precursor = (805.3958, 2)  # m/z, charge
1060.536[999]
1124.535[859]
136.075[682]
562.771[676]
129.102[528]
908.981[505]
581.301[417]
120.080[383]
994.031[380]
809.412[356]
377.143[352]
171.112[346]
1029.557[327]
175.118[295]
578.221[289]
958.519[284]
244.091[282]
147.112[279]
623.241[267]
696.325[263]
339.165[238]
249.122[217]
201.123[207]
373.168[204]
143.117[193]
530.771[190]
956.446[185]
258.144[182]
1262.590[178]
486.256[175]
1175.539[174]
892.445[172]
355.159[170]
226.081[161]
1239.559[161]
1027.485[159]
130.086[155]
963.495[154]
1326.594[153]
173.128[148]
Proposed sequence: IGLSDPAM[Oxidation]LDYATAR (very strong)
PTMs: oxidation on M8 | Molecular formula: C69H112N18O24S | Intensity explained: 55% | Cleavages seen: 10 of 14 | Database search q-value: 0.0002 | Neutral mass: 1608.777 Da | Stretches of unproven order: I1-G2, Y11-A14
Assigned peaks: [(175.118, "y1"), (581.301, "y5"), (696.325, "y6"), (809.412, "y7"), (956.446, "y8"), (1027.485, "y9"), (1124.535, "y10"), (562.771, "y10(2+)"), (1239.559, "y11"), (1326.594, "y12"), (171.112, "b2"), (486.256, "b5"), (892.445, "y8-CH4SO"), (1060.536, "y10-CH4SO"), (530.771, "y10-CH4SO(2+)"), (1262.590, "y12-CH4SO"), (143.117, "a2"), (258.144, "internal-GLS"), (373.168, "internal-GLSD"), (136.075, "Imm-Y")]

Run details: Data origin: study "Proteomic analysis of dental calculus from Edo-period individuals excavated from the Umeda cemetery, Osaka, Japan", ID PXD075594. Protein digestion was performed with trypsin. Recorded with HCD fragmentation (instrument: Q Exactive Plus).